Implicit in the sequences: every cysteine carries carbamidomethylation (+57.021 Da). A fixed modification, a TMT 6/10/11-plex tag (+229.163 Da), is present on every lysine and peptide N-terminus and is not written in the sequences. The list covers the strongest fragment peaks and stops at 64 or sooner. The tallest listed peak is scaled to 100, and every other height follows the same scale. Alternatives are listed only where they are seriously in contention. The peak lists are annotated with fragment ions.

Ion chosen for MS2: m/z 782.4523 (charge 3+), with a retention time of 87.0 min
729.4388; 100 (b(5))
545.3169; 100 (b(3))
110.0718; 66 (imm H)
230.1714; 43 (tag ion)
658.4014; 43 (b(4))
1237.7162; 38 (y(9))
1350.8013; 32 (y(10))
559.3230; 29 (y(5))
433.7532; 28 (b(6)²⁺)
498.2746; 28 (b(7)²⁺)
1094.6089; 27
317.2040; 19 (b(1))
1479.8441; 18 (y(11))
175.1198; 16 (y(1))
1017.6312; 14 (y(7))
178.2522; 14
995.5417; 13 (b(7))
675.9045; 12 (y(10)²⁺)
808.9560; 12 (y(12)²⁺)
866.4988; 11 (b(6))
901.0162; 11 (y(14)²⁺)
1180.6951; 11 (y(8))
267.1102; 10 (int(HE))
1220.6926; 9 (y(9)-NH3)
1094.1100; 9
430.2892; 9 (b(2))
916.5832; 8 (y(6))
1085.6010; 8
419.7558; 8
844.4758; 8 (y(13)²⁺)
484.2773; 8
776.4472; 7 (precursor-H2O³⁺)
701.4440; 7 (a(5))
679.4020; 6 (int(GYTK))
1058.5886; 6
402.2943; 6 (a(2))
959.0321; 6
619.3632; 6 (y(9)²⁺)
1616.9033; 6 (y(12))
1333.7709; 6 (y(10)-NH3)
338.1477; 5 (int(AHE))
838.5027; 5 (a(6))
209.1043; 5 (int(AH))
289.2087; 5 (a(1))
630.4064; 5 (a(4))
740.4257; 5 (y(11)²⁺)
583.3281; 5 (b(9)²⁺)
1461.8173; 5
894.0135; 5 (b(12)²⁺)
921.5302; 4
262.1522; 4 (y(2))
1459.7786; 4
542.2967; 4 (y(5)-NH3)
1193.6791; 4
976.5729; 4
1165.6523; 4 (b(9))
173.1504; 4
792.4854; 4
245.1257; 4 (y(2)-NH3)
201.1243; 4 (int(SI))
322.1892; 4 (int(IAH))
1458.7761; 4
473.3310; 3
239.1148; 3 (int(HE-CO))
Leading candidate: SIDIAHELGYTKPSISR
Match confidence: 99%
Explained intensity: 87%; Taxon: Desulfitobacterium hafniense; Neutral mass: 2344.335 Da; Residues the ladder does not order: P13-I15

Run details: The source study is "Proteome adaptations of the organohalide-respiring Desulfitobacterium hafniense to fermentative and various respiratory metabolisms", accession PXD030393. Sample: Desulfitobacterium hafniense DCB-2. Recorded for this sample: strain: DCB-2; material: cells; extract: OFF-Gel peptide fraction; fraction: 09. Protease for the digest: trypsin. The instrument in this experiment was Orbitrap Fusion Lumos; ions were fragmented by HCD.